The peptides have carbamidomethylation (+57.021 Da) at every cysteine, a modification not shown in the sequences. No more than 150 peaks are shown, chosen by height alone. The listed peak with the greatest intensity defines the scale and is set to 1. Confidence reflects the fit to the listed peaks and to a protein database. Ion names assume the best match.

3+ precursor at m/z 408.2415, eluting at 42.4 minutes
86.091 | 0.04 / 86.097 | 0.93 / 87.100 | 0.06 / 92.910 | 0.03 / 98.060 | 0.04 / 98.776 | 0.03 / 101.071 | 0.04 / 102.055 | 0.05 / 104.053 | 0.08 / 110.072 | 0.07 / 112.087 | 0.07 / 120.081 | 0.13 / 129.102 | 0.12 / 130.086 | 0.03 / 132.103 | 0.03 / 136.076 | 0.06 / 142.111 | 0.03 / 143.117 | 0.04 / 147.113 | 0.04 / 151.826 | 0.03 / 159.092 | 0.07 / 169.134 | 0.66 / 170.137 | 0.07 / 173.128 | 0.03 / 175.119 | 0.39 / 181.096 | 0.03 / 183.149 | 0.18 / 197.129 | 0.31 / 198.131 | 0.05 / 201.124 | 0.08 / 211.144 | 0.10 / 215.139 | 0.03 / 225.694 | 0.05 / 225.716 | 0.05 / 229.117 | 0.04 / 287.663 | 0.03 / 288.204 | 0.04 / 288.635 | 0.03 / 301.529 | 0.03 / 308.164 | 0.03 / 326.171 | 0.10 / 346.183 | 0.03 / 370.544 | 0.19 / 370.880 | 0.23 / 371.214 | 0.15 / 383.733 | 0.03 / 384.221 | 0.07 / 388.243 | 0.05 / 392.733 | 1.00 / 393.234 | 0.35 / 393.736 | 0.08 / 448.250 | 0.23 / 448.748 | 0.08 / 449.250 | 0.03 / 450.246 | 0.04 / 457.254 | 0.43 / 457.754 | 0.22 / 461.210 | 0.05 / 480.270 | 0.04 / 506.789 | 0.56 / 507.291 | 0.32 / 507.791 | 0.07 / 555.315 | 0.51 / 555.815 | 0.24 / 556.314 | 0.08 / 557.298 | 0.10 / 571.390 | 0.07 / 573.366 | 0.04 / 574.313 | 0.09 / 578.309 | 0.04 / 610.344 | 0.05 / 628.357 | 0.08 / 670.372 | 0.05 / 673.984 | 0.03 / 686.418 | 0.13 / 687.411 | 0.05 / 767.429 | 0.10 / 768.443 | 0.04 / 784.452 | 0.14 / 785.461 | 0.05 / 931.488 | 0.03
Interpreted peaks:
| m/z | ion |
|---|---|
| 175.119 | y1 +R |
| 388.243 | y3 +GR |
| 287.663 | y4++ +W |
| 687.411 | y5 +L |
| 784.452 | y6 +P |
| 392.733 | y6++ |
| 457.254 | y7++ +E |
| 506.789 | y8++ +V |
| 555.315 | y9++ +P |
| 370.544 | y9+++ |
| 211.144 | b2 +IP |
| 556.314 | y4-H2O |
| 557.298 | y4-NH3 |
| 670.372 | y5-NH3 |
| 767.429 | y6-NH3 |
| 384.221 | y6-NH3++ |
| 448.250 | y7-H2O++ |
| 183.149 | a2 |
| 169.134 | PV-CO internal |
| 197.129 | PV internal |
| 201.124 | VE-CO internal |
| 229.117 | VE internal |
| 326.171 | PVE internal |
| 610.344 | PLWGR internal |
| 86.097 | imm(L/I) |
| 102.055 | imm(E) |
| 112.087 | imm(R-NH3) |
| 159.092 | imm(W) |
| 87.100 | imm(L/I) iso1 |
| 170.137 | PV-CO internal iso1 |
| 198.131 | PV internal iso1 |
| 370.880 | y9+++ iso1 |
| 371.214 | y9+++ iso2 |
| 393.234 | y6++ iso1 |
| 393.736 | y6++ iso2 |
| 448.748 | y7-H2O++ iso1 |
| 449.250 | y7-H2O++ iso2 |
| 457.754 | y7++ iso1 |
| 507.291 | y8++ iso1 |
| 507.791 | y8++ iso2 |
| 555.815 | y9++ iso1 |
| 785.461 | y6 iso1 |
Putative peptide: IPVEPLWGRR (prob. 99%)
Chemical formula: C57H91N17O13
Theoretical neutral mass: 1221.6982 Da
Error: +3.6 ppm
Species: Streptomyces peucetius
Stretches of unproven order: G8-R9

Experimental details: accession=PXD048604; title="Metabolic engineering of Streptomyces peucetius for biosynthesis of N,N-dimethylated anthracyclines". The specimen is from Streptomyces peucetius subsp. caesius. Digestion enzyme: trypsin. Setup: Q Exactive HF, HCD.